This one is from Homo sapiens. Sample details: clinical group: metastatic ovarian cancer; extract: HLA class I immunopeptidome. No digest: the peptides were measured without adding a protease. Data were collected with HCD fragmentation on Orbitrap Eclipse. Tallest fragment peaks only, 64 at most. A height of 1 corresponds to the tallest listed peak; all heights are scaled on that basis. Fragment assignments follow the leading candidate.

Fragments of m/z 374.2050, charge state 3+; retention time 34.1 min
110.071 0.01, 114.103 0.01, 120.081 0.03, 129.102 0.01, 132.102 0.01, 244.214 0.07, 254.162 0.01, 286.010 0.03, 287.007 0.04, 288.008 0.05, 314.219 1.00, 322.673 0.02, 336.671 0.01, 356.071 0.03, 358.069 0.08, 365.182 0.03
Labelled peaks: 132.102 -> y1 +L, 254.162 -> b2 +RP, 336.671 -> b6++, 365.182 -> b7++ +G, 110.071 -> immonium H, 120.081 -> immonium F
Suggested sequence: RPHGSHGLFL
Certainty: 0.90
Other possibilities: none
PTMs: none
Monoisotopic mass: 1119.5938 Da
Precursor mass error: -0.5 ppm
Cleavages seen: 4 of 9
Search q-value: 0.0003
Source protein: GPI-anchor transamidase component GPAA1 (GPAA1, O43292)
Position in protein: 301-310
Protein's organism: Homo sapiens
Precursor neutral mass: 1119.593 Da